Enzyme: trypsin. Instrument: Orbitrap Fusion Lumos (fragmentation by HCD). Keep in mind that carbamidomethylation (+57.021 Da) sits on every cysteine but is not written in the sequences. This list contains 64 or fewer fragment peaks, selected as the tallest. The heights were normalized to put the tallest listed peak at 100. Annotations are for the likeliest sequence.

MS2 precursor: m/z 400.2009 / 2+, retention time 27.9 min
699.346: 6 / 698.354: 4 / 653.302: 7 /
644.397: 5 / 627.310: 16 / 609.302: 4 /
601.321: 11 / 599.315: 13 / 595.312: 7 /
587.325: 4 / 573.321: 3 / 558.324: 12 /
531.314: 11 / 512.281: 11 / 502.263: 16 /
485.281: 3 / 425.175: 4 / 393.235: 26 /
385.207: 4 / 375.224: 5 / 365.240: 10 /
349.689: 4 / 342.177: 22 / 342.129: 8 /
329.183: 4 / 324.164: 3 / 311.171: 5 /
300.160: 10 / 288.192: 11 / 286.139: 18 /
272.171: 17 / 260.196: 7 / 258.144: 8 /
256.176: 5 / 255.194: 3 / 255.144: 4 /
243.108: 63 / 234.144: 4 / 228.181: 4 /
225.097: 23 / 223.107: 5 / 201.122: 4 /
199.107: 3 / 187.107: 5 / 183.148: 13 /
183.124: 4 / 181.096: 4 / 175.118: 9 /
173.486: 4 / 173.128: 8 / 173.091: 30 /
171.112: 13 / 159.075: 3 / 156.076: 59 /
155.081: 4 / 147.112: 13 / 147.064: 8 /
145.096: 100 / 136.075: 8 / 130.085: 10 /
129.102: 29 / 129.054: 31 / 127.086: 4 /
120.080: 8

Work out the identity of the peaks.
a2+ (145.096); b2-H2O+ (155.081); y1+ (156.076); internal-GI (171.112); b2+ (173.091); internal-VS (187.107); y2-H2O+ (225.097); y2+ (243.108); internal-DGI (286.139); y3-H2O+ (324.164); y3+ (342.177); internal-DGIV (385.207); y5+ (512.281); y6-H2O+ (609.302); y6+ (627.310); y7+ (698.354)

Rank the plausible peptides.
TADGIVSH [99%]